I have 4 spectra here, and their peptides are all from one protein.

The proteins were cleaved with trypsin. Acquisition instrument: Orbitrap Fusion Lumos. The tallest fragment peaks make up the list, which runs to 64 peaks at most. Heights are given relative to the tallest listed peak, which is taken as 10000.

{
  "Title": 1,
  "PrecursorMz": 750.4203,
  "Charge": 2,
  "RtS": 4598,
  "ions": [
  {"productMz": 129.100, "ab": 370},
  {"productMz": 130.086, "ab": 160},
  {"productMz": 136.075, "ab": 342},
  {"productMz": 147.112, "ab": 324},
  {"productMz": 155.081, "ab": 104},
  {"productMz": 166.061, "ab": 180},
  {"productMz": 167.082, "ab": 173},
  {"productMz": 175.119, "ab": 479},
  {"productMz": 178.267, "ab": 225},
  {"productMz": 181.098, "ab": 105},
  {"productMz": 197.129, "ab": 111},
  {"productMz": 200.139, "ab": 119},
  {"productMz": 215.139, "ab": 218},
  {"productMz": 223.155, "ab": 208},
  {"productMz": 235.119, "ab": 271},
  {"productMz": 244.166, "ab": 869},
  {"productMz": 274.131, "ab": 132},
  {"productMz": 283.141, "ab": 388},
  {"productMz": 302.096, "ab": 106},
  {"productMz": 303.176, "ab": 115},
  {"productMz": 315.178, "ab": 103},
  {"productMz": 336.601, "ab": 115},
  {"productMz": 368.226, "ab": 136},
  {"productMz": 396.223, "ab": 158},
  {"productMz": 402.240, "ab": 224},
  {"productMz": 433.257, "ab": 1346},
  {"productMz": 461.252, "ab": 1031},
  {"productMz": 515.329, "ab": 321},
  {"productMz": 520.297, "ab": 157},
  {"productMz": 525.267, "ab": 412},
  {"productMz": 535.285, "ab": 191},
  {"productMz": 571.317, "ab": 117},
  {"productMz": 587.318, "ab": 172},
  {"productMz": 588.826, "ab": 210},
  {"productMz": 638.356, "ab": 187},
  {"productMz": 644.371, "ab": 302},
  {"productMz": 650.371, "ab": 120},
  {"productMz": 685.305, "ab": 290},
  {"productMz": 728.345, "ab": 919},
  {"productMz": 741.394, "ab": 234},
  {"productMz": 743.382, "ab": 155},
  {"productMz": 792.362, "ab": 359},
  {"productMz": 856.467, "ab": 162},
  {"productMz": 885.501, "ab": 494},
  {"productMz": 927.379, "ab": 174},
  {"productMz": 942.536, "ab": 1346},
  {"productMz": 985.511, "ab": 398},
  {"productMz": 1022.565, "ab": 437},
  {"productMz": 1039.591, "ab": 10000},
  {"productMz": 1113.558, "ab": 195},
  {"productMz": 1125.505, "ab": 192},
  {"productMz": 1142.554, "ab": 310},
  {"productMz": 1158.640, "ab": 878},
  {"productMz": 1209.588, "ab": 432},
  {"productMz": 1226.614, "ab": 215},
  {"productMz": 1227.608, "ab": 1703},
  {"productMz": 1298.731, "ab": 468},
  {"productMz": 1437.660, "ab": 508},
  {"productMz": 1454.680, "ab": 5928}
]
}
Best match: [Gln->pyro-Glu]-QVIHPGQIEIVQR (confidence 99%)
Peak identities: 175.12 y1 +R, 303.18 y2 +Q, 402.24 y3 +V, 515.33 y4 +I, 644.37 y5 +E, 942.54 y8 +GQI, 1039.59 y9 +P, 520.30 y9 2+, 588.83 y10 2+ +H, 461.25 b4, 743.38 b7 +PGQ, 856.47 b8 +I, 985.51 b9 +E, 1022.57 y9-NH3, 1158.64 y10-H2O, 433.26 a4, 155.08 PG internal, 235.12 HP internal, 283.14 PGQ internal, 396.22 PGQI internal, 525.27 PGQIE internal

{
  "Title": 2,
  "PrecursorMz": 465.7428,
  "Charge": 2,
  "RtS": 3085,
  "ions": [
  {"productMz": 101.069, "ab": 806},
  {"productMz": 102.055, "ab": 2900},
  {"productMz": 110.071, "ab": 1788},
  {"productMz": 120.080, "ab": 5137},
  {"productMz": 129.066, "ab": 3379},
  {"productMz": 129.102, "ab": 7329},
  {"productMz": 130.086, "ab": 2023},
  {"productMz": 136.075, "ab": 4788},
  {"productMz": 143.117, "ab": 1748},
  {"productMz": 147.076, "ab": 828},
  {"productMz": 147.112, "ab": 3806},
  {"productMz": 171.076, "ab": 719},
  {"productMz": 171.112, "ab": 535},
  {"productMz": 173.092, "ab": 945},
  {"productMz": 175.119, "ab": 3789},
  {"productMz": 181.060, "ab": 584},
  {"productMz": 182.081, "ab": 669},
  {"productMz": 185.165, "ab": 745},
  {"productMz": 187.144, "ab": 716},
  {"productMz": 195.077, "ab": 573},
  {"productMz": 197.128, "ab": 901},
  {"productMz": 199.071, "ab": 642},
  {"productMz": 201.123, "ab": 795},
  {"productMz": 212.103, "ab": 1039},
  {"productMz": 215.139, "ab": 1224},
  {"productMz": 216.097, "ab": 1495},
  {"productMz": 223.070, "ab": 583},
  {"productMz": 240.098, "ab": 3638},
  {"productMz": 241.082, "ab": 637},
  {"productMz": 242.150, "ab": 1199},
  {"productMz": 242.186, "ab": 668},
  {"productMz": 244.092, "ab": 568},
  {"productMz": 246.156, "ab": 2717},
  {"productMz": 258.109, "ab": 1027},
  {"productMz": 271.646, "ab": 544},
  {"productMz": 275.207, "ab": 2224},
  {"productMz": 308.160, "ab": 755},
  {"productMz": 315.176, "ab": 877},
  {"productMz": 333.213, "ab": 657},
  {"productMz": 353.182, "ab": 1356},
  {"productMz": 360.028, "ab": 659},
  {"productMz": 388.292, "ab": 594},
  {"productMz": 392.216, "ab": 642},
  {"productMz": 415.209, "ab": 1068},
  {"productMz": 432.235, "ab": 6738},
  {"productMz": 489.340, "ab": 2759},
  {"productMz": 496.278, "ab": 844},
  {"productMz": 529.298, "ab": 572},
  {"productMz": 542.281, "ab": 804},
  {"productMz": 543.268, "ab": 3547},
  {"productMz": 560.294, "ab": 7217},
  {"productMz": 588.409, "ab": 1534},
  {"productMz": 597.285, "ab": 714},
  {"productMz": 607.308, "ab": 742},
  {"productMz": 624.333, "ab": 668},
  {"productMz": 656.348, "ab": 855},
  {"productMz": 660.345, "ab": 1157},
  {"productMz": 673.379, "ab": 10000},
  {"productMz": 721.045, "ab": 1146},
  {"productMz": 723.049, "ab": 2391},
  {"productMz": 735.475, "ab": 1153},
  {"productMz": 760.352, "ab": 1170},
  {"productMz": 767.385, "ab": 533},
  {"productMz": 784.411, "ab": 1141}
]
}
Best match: EQLQWAR (confidence 99%)
Peak identities: 175.12 y1 +R, 246.16 y2 +A, 432.24 y3 +W, 560.29 y4 +Q, 673.38 y5 +L, 258.11 b2 +EQ, 415.21 y3-NH3, 542.28 y4-H2O, 543.27 y4-NH3, 656.35 y5-NH3, 784.41 y6-NH3, 240.10 b2-H2O, 241.08 b2-NH3, 353.18 b3-H2O, 102.06 a1, 242.15 QL internal, 101.07 Imm-Q
Probable co-eluting peptide: IKGTELEQYSVK (3+, m/z 465.59): 147.11 y1, 242.19 b2, 333.21 y3, 496.28 y4, 529.30 b5, 624.33 y5

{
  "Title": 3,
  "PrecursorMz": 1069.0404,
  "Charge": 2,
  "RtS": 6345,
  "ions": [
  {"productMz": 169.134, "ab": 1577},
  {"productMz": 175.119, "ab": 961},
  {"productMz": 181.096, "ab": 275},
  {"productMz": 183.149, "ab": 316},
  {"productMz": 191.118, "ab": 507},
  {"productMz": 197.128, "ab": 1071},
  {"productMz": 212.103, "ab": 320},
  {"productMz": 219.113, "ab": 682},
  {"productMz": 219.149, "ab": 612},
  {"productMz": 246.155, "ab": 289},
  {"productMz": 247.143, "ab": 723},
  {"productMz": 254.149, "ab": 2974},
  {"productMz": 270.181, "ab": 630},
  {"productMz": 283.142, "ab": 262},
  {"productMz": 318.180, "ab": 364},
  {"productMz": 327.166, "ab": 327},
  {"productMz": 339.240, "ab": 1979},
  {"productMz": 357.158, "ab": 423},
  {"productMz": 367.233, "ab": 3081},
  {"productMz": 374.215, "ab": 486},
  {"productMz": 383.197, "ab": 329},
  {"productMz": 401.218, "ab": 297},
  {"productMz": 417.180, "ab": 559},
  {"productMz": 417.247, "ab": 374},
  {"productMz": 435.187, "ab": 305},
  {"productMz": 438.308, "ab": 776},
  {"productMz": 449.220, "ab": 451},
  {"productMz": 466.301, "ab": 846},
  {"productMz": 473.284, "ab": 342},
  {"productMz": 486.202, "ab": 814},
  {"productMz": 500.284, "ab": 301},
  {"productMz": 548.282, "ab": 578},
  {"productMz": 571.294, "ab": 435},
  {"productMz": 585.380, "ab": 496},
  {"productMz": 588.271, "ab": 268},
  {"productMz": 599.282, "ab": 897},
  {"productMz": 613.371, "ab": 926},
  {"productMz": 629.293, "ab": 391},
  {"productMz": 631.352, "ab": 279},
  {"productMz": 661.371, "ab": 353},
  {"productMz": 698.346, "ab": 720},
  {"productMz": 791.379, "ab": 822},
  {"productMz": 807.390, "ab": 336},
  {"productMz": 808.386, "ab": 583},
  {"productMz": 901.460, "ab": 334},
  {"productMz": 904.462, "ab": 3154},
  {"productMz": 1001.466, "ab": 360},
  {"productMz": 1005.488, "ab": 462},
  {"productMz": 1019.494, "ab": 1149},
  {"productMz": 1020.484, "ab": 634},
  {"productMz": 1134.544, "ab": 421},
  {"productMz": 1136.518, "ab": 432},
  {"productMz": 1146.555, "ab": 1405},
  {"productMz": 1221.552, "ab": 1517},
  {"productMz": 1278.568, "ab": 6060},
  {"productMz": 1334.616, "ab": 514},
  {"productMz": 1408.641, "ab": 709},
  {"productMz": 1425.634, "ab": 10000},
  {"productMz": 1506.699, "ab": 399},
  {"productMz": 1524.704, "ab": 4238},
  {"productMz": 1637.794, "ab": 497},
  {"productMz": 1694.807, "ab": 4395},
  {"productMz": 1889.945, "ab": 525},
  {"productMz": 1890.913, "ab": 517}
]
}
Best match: FVPVGLVFGSDDLC[Carbamidomethyl]ASVGAAR (confidence 99%)
Peak identities: 175.12 y1 +R, 246.16 y2 +A, 374.22 y4 +GA, 473.28 y5 +V, 631.35 y7 +AS, 791.38 y8 +C[Carbamidomethyl], 904.46 y9 +L, 1019.49 y10 +D, 1221.55 y12 +SD, 1278.57 y13 +G, 1425.63 y14 +F, 1524.70 y15 +V, 1637.79 y16 +L, 1694.81 y17 +G, 1890.91 y19 +PV, 247.14 b2 +FV, 500.28 b5 +PVG, 613.37 b6 +L, 1001.47 y10-H2O, 1506.70 y15-H2O, 219.15 a2, 169.13 VP-CO internal, 197.13 VP internal, 254.15 PVG internal, 270.18 VGL internal, 367.23 PVGL internal, 417.25 GLVF internal, 466.30 PVGLV internal

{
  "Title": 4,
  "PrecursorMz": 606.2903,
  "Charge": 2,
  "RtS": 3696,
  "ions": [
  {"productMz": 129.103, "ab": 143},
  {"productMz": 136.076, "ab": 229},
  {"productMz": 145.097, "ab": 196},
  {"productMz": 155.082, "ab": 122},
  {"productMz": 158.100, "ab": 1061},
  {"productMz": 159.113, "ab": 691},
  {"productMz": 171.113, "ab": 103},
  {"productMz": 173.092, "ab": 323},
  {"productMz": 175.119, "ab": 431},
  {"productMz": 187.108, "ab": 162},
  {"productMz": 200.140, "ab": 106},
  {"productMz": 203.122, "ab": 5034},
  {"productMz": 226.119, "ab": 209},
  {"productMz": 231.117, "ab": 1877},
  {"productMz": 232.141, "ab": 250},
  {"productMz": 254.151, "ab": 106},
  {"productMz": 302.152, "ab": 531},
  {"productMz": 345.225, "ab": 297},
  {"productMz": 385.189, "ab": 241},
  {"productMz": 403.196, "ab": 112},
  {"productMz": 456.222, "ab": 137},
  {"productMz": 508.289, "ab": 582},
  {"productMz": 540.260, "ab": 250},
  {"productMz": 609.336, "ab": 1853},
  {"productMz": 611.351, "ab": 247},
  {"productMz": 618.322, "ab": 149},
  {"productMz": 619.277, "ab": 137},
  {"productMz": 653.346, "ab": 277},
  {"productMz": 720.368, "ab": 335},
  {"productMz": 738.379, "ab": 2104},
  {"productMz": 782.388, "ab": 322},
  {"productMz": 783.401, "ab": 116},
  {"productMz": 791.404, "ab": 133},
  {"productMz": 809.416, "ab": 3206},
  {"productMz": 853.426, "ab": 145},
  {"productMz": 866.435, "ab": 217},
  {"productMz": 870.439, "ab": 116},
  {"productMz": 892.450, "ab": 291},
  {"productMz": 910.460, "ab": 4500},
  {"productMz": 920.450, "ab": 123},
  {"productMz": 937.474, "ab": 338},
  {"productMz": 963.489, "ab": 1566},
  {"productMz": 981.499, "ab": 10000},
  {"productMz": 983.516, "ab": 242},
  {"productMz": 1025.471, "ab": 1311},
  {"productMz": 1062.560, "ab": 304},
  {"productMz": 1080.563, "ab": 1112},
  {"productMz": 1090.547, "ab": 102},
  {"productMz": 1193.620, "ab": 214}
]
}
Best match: SVDGAEIMYAR (confidence 99%)
Peak identities: 175.12 y1 +R, 540.26 y4 +MYA, 653.35 y5 +I, 782.39 y6 +E, 853.43 y7 +A, 1025.47 y9 +DG, 187.11 b2 +SV, 159.11 a2, 136.08 Imm-Y
Probable co-eluting peptide: MVATAETYLGR (2+, m/z 606.31): 231.12 b2, 232.14 y2, 302.15 b3, 345.23 y3, 508.29 y4, 609.34 y5, 738.38 y6, 809.42 y7, 910.46 y8, 981.50 y9, 1080.56 y10

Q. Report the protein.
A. Citramalyl-CoA lyase, mitochondrial (g.20160, A0A1B6FG75, Cuerna arida).

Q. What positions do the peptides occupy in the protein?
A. FVPVGLVFGSDDLCASVGAAR (188-208), SVDGAEIMYAR (209-219), QVIHPGQIEIVQR (263-275), EQLQWAR (282-288).

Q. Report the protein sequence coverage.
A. 52 of its 333 residues (16%).